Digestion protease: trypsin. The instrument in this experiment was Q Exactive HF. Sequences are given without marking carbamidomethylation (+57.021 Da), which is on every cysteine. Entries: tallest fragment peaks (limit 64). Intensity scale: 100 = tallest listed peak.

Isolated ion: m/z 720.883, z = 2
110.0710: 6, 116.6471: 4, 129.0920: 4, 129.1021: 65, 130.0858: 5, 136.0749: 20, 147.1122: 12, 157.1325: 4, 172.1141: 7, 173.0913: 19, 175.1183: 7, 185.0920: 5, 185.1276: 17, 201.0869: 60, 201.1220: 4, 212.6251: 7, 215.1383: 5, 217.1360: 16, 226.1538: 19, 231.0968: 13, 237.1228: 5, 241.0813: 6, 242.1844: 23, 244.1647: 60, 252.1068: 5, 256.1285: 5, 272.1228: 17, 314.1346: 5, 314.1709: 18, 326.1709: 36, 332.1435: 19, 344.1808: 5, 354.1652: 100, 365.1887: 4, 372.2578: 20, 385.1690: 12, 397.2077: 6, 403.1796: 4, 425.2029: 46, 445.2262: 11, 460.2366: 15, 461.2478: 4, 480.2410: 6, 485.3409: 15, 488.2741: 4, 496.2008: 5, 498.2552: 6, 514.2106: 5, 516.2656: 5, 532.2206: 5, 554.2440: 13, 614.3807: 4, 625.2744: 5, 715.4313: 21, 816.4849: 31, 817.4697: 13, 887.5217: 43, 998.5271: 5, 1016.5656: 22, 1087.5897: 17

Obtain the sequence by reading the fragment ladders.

Precursor m/z = 720.883, charge = 2+, neutral mass = 1439.751 Da.

y ladder from the C-terminus, baseline water + proton = 19.018:
y1 147.1122: +128.0944 = K
y2 244.1647: +97.0525 = P
y3 372.2578: +128.0931 = K
y4 485.3409: +113.0831 = L/I
y5 614.3807: +129.0398 = E
y6 715.4313: +101.0506 = T
y7 816.4849: +101.0536 = T
y8 887.5217: +71.0368 = A
y9 1016.5656: +129.0439 = E
y10 1087.5897: +71.0241 = A
The gap from the last y ion to the whole peptide (MH+) is 353.17, which corresponds to unidentified residues

b ions, from the N-terminus, starting at a proton (1.007):
b? 241.0813: +240.0740 = unidentified residues
b? 354.1652: +113.0839 = L/I
b? 425.2029: +71.0377 = A
b? 554.2440: +129.0411 = E
b? 625.2744: +71.0304 = A

These steps get as far as <gap 240.0740>LAEATTELKPK, leaving the gaps open. Leu and Ile weigh the same, so both are written L.

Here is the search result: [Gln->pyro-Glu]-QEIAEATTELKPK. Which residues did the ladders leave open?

The gap of 240.0740 is [Gln->pyro-Glu]-QE, calculated 240.075.
Peptide mass: 1439.751 Da (calculated).

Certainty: 99%
Annotated peaks: 147.1122: y1, 244.1647: y2, 372.2578: y3, 485.3409: y4, 614.3807: y5, 715.4313: y6, 816.4849: y7, 887.5217: y8, 1016.5656: y9, 1087.5897: y10, 241.0813: b2, 354.1652: b3, 425.2029: b4, 554.2440: b5, 625.2744: b6, 129.1021: y1-H2O, 130.0858: y1-NH3, 226.1538: y2-H2O, 326.1709: a3, 397.2077: a4, 157.1325: int. IA-CO, 173.0913: int. AT, 185.1276: int. IA, 201.0869: int. AE, 231.0968: int. TE, 242.1844: int. LK, 272.1228: int. AEA, 314.1346: int. TTE-H2O, 314.1709: int. EIA, 332.1435: int. TTE, 344.1808: int. TEL, 403.1796: int. EATT, 445.2262: int. TTEL